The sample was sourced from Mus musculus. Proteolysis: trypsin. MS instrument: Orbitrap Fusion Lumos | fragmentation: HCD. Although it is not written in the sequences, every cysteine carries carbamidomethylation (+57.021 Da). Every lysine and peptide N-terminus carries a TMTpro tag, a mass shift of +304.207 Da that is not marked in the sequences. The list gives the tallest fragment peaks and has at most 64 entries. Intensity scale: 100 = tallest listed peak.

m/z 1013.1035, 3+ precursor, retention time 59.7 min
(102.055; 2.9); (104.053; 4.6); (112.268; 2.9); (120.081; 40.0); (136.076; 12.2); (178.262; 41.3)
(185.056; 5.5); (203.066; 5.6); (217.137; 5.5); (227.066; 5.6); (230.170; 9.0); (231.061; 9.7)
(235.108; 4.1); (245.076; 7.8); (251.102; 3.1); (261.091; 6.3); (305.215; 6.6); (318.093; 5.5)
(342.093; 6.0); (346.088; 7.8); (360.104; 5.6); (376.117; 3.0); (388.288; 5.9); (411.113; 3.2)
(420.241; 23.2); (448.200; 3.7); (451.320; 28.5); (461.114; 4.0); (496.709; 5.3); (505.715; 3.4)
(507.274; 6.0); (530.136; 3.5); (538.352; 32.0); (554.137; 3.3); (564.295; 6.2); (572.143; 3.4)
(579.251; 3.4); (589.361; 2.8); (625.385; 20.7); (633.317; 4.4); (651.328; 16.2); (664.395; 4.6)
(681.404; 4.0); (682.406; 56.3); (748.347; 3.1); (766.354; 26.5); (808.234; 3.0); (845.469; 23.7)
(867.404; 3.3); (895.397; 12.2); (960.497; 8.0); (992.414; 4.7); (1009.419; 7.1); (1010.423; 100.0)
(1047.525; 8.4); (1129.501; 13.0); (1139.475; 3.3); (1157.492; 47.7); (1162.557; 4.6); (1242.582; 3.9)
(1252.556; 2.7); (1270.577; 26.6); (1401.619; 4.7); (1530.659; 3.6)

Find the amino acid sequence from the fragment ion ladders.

The precursor at m/z 1013.1035 with charge 3+ has a neutral mass of 3036.289 Da.

y ladder from the C-terminus, baseline water + proton = 19.018:
y1 451.320: +432.302 = K(+304.21)
y2 538.352: +87.032 = S
y3 625.385: +87.033 = S
y4 682.406: +57.021 = G
y5 845.469: +163.063 = Y
y6 960.497: +115.028 = D
y7 1047.525: +87.028 = S
y8 1162.557: +115.032 = D
From the final y ion to the whole peptide (MH+): 1874.74 = a stretch that the mass alone does not identify

b series, read from the N-terminus, starting from a proton (1.007):
b1 420.241: +419.234 = D with the terminal +304.21
b2 507.274: +87.033 = S
b3 564.295: +57.021 = G
b4 651.328: +87.033 = S
b5 766.354: +115.026 = D
b6 895.397: +129.043 = E
b7 1010.423: +115.026 = D
b8 1157.492: +147.069 = F
b9 1270.577: +113.085 = L/I
b10 1401.619: +131.042 = M
b11 1530.659: +129.040 = E

Joining the ladders at b 1530.659 and y 1162.557: 345.09 = a stretch that the mass alone does not identify

From these steps alone: DSGSDEDFLME<345.09>DSDYGSSK. Leu and Ile weigh the same, so both are written L.

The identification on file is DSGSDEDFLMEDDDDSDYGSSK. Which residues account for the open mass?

Gap 345.09 -> DDD (345.081)
The peptide's calculated mass is 3036.280 Da.

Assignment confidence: 99%
Assigned peaks:
102.055 imm(E)
104.053 imm(M)
120.081 imm(F)
136.076 imm(Y)
185.056 int. SD-H2O
203.066 int. SD
227.066 int. DE-H2O
231.061 int. DD
245.076 int. DE
261.091 int. ME
305.215 intact tag
318.093 int. DDS
342.093 int. DED-H2O
346.088 int. DDD
360.104 int. DED
376.117 int. MED
420.241 b1
451.320 y1
461.114 int. DDDD
507.274 b2
538.352 y2
564.295 b3
625.385 y3
633.317 b4-H2O
651.328 b4
664.395 y4-H2O
682.406 y4
748.347 b5-H2O
766.354 b5
845.469 y5
867.404 a6
895.397 b6
960.497 y6
992.414 b7-H2O
1010.423 b7
1047.525 y7
1129.501 a8
1139.475 b8-H2O
1157.492 b8
1162.557 y8
1242.582 a9
1252.556 b9-H2O
1270.577 b9
1401.619 b10
1530.659 b11